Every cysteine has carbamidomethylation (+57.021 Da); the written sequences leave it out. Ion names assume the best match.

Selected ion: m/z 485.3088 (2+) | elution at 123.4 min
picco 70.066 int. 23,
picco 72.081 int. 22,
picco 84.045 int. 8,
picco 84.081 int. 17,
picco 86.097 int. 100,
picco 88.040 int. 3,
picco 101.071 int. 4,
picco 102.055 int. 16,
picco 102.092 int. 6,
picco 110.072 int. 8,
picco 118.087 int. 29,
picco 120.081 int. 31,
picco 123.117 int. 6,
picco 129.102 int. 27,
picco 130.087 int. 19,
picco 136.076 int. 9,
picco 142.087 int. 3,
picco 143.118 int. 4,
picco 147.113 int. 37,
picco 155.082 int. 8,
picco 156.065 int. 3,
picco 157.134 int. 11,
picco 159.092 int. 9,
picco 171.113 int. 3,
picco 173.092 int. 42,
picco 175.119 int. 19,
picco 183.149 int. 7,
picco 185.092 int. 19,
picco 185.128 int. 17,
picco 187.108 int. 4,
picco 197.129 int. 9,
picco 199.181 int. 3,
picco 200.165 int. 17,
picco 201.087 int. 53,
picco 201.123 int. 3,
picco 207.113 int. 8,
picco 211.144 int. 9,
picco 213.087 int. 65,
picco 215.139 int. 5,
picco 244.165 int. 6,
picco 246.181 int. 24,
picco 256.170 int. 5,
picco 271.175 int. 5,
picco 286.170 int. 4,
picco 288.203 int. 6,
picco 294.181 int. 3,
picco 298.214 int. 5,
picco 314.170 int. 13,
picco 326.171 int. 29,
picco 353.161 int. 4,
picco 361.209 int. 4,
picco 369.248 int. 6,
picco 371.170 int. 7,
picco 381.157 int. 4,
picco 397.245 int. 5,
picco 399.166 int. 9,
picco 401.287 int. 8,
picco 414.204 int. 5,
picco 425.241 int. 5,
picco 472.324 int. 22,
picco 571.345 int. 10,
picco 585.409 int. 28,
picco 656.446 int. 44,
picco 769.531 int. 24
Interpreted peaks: y1 at 175.119; y2 at 288.203; y3 at 401.287; y4 at 472.324; y5 at 585.409; y6 at 656.446; y7 at 769.531; b2 at 201.087; b3 at 314.170; y2-NH3 at 271.175; a2 at 173.092; int. IAL at 298.214; int. IALA at 369.248; imm. E-H2O at 84.045; imm. L/I at 86.097; imm. E at 102.055
Proposed peptide: AEIALALIR
Certainty: almost certain, 99%
Competing matches: -
Elemental formula: C44H80N12O12 | Calculated monoisotopic mass: 968.6019 Da | Precursor error: +1.2 ppm | Matched intensity: 41% | Bond coverage: 7 of 8 | Neutral mass: 968.603 Da

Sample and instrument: Species in the dataset: Caenorhabditis elegans and Homo sapiens. Protein cleavage by trypsin. Fragment spectra were generated by HCD and measured on Q Exactive HF.